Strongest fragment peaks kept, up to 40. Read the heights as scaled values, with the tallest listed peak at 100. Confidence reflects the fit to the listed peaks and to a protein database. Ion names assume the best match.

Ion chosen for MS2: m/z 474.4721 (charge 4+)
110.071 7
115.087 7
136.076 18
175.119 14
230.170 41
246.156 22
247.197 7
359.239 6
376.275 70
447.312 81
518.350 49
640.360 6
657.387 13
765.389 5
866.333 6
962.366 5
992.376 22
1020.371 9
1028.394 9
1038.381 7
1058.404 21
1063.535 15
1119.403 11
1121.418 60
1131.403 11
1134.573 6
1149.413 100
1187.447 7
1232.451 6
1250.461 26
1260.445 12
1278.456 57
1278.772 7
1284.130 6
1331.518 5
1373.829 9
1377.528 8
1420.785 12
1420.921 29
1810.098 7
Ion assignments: 1149.413 -> b_8, 447.312 -> y_2, 376.275 -> y_1, 1121.418 -> a_8, 1278.456 -> b_9, 518.350 -> y_3, 230.170 -> whole tag, 1250.461 -> a_9, 136.076 -> imm Y, 1260.445 -> b_9-H2O, 1131.403 -> b_8-H2O, 1377.528 -> b_10
Best candidate: [+229.1629]-NC[+57.0215]GSYNGEEVAAK[+229.1629] with a calcium ion in place of two protons (+37.947 Da) (unlocalised)
Confidence in the match: uncertain, 40%
Neutral mass: 1893.859 Da

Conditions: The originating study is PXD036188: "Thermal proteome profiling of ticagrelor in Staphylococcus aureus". Derived from Staphylococcus aureus. Experimental condition: tmt mix: ticagrelor doses and temperatures (2D thermal proteome profiling). The sample was digested using trypsin. The instrument used was Q Exactive.